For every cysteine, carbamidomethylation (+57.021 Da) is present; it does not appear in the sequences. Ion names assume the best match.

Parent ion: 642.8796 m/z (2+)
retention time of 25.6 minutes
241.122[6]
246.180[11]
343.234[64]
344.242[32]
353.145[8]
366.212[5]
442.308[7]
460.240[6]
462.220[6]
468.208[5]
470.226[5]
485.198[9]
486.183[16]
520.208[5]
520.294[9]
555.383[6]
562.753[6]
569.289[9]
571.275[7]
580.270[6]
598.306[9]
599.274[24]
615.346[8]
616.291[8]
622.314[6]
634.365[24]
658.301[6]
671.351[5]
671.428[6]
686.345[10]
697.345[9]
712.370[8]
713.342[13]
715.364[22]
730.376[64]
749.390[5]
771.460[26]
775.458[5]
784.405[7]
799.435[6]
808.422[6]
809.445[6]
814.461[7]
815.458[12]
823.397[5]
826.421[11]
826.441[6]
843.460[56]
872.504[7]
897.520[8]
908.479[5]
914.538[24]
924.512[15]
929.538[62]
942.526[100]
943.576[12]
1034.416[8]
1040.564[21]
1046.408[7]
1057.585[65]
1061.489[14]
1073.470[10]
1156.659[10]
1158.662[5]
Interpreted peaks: y2 = 246.180, y3 = 343.234, y4 = 442.308, y5 = 555.383, y7 = 771.460, y8 = 872.504, y9 = 929.538, y10 = 1057.585, y11 = 1156.659, b6 = 615.346, b7 = 730.376, b8 = 843.460, b9 = 942.526, b10++ = 520.294, y10-NH3 = 1040.564, b7-H2O = 712.370, b7-NH3 = 713.342, b8-NH3 = 826.421, b9-H2O = 924.512, a8 = 815.458, parent-NH3++ = 634.365
Call: KVQGTTDIVPVK
Match confidence: 0.99
Next best: none
Mods: none
Molecular formula: C57H101N15O18
Calculated mass: 1283.7449 Da
Precursor mass error: -0.2 ppm
Intensity explained: 61%
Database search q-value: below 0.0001
Protein: trypsin (CFI, A0A673W3Y2)
Protein positions: 486-497
Order taken from the database: V11-K12

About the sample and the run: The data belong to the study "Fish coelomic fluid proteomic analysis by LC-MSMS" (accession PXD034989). Digestion protease: trypsin. Instrument | timsTOF Pro.